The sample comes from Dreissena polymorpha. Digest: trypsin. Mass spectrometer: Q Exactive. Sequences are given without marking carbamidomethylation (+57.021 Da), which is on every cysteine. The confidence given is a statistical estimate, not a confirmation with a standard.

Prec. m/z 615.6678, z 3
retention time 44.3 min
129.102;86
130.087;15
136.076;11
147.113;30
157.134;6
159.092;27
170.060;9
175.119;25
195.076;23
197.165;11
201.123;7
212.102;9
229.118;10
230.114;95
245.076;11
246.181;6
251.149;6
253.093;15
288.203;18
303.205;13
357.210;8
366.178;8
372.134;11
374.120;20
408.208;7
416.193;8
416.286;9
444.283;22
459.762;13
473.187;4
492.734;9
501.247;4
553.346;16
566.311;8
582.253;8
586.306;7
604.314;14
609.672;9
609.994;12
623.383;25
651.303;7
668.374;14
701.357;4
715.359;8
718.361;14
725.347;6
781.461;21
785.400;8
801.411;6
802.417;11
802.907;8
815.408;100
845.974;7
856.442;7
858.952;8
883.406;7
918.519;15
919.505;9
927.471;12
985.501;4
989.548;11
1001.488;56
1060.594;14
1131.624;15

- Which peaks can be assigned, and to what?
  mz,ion
129.102,y1-H2O
147.113,y1
781.461,y7
374.120,DEE internal
553.346,y5
130.087,y1-NH3
918.519,y8
1131.624,y11
668.374,y6
1060.594,y10
459.762,y8 2+
303.205,y3
609.994,p-NH3 3+
927.471,b9
802.417,y15 2+
989.548,y9
609.672,p-H2O 3+
416.286,y4
858.952,y16 2+
366.178,HLD internal
566.311,y11 2+
357.210,b3
715.359,b13 2+
785.400,b7
856.442,b8
246.181,y2
473.187,DEEV internal

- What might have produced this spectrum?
  1) KLDEEVAAAHLDHLGVK (very strong, 99%)
Probably co-isolated: TQWPNCPSIK, charge 2, m/z 615.80; its peaks: b2 230.114, b3 416.193, y4 444.283, y5 604.314, y6 718.361, y7 815.408, y8 1001.488